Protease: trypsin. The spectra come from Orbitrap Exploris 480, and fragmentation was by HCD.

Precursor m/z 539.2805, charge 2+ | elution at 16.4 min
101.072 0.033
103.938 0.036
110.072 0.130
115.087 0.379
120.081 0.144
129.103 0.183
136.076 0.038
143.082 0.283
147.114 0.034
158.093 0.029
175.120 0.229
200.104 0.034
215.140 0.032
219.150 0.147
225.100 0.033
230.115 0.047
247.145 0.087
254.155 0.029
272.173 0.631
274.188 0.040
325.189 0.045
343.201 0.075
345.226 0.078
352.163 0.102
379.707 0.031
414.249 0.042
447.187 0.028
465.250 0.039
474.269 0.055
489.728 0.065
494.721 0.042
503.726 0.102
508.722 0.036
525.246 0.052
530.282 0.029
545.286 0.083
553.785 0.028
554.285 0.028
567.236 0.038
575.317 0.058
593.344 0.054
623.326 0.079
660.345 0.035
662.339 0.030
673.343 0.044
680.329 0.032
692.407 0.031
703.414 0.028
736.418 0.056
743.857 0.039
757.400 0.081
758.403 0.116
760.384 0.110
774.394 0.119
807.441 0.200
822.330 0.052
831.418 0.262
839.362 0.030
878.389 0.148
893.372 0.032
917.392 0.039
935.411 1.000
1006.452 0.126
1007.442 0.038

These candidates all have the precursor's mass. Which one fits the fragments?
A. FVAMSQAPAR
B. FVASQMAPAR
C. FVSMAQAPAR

FVASQMAPAR, labeled B. Ion types: b and y; matched: 5 for A, 7 for B and 4 for C.

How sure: 0.99
Interpreted peaks:
831.418  y8
175.120  y1
219.150  a2
120.081  imm. F
760.384  y7
247.145  b2
545.286  y5
673.343  y6
414.249  y4
101.072  imm. Q
158.093  y1-NH3
530.282  parent-H2O^2+
Likely co-fragmented peptide: GATLIHVDPR [z=2] - b3 230.115, y2 272.173, b4 343.201, b6 593.344, y5 623.326, b7 692.407, y6 736.418, b8 807.441